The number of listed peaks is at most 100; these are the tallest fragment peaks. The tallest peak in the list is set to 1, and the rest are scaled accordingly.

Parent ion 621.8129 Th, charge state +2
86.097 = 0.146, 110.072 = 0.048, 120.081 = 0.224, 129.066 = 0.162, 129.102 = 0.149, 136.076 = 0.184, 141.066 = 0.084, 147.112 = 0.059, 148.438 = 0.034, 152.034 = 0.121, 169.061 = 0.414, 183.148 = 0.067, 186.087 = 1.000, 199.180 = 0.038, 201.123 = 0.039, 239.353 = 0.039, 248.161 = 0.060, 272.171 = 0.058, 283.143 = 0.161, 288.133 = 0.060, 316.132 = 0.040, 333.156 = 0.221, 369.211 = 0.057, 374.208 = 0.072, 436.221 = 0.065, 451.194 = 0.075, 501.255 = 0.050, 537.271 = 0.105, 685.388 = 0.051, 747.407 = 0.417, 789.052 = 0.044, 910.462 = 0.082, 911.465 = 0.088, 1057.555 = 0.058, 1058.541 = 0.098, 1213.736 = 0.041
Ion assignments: {"b2": 186.09, "y7": 747.41, "b2-NH3": 169.06, "immonium F": 120.08, "b3": 333.16, "immonium Y": 136.08, "y1-H2O": 129.10, "immonium L/I": 86.10, "y5": 537.27, "y8 13C": 911.47, "y8": 910.46, "y7++": 374.21, "y4": 436.22, "y2": 248.16, "y1": 147.11, "y9": 1057.56, "int(PLTG)": 369.21, "b3-NH3": 316.13}
Best candidate: GQFYPLTGMTK (secure, 99%)
Mass error: -0.2 ppm
Intensity explained: 73%
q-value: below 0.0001
Precursor neutral mass: 1241.611 Da
Residues the ladder does not order: G1-Q2, P5-L6, G8-M9

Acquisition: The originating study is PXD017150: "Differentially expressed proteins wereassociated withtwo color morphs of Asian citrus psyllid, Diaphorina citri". The specimen is from Diaphorina citri. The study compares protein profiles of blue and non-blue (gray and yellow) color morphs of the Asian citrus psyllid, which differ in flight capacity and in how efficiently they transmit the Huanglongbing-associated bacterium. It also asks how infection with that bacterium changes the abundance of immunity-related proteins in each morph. Whole psyllids cryoground, TCA/acetone precipitation, urea/TEAB resuspension, DTT reduction, MMTS alkylation, trypsin digestion, MCX SPE cleanup; LC-MS/MS on a Q Exactive. Proteolytic enzyme: trypsin. The experiment used Q Exactive as its mass spectrometer.